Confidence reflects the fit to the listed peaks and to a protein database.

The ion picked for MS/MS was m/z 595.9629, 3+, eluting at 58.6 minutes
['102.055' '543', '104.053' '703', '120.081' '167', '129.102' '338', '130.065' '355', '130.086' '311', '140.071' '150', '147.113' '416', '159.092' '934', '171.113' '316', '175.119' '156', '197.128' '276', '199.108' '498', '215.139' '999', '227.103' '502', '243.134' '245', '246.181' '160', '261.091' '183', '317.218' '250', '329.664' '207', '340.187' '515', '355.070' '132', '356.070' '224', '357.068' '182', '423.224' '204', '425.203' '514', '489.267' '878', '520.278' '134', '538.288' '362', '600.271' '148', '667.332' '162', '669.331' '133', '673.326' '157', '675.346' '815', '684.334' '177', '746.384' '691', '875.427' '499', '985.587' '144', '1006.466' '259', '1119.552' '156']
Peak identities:
147.113 → y1 +K
246.181 → y2 +V
317.218 → y3 +A
489.267 → y5 +GD
675.346 → y6 +W
746.384 → y7 +A
875.427 → y8 +E
1006.466 → y9 +M
1119.552 → y10 +L
673.326 → y12++ +PE
243.134 → b2 +EL
340.187 → b3 +P
538.288 → b5 +TP
667.332 → b6 +E
129.102 → y1-H2O
130.086 → y1-NH3
329.664 → y6-NH3++
423.224 → b4-H2O
520.278 → b5-H2O
102.055 → a1
215.139 → a2
171.113 → internal-AV
199.108 → internal-PT
227.103 → internal-PE
261.091 → internal-ME
425.203 → internal-PTPE
600.271 → internal-PELME
669.331 → internal-PTPELM
104.053 → imm M
159.092 → imm W
Sequence: ELPTPELMEAWGDAVK
Posterior probability: 99%
PTMs: none
Elemental formula: C80H124N18O26S
Precursor mass error: +0.8 ppm
Intensity explained: 86%
Cleavages seen: 13 of 15
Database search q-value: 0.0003
Order taken from the database: E1-L2, G12-D13

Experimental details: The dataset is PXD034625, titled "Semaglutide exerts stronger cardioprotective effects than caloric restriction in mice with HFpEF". Organism: Mus musculus. Experimental condition: material: blood plasma. Cleaved with trypsin. The experiment used HCD for fragmentation.